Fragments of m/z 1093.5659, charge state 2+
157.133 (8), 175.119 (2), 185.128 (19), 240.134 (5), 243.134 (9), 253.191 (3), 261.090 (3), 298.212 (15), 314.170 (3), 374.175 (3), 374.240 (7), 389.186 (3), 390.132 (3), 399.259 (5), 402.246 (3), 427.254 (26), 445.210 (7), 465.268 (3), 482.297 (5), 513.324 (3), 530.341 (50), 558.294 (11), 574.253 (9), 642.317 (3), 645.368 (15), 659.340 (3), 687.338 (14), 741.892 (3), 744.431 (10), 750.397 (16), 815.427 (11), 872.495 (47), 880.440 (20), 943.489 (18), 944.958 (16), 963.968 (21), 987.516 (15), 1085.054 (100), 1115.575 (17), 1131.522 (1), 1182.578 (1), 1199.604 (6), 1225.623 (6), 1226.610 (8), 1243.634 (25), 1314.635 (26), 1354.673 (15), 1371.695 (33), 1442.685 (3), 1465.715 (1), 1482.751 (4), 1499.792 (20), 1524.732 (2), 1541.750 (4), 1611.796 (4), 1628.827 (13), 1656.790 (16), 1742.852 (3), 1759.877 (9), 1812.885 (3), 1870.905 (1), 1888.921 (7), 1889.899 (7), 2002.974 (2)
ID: ALIEMEKQQQDQVDRNIK [secure]
PTMs: none
Error: +0.5 ppm
Protein's organism: Mus musculus
Neutral mass: 2185.117 Da
Order not shown by the fragments: A1-L2, I17-K18
Explained peaks:
ion	m/z
a2	157.133
b2	185.128
internal IE	243.134
internal EM	261.090
b3	298.212
internal IEM	374.175
y3	374.240
internal MEK	389.186
internal EME	390.132
a4	399.259
b4	427.254
y4	530.341
b5	558.294
y5	645.368
a6	659.340
b6	687.338
y12-NH3^2	741.892
y6	744.431
y12^2	750.397
b7	815.427
y7	872.495
y14^2	880.440
b8	943.489
y15^2	944.958
b16^2	963.968
y8	987.516
precursor-NH3^2	1085.054
y9	1115.575
b10-NH3	1182.578
b10	1199.604
y10-H2O	1225.623
y10-NH3	1226.610
y10	1243.634
b11	1314.635
y11-NH3	1354.673
y11	1371.695
b12	1442.685
y12-NH3	1482.751
y12	1499.792
b13-NH3	1524.732
b13	1541.750
y13-NH3	1611.796
y13	1628.827
b14	1656.790
y14-NH3	1742.852
y14	1759.877
b15	1812.885
y15-H2O	1870.905
y15	1888.921

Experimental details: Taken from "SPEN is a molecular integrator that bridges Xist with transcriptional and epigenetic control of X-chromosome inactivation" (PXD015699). The material is from Mus musculus. Sample conditions: material: nuclear extract; extract: GFP-trap immunoprecipitate. The proteins had been digested by trypsin. Fragmentation: HCD; instrument: Q Exactive HF-X.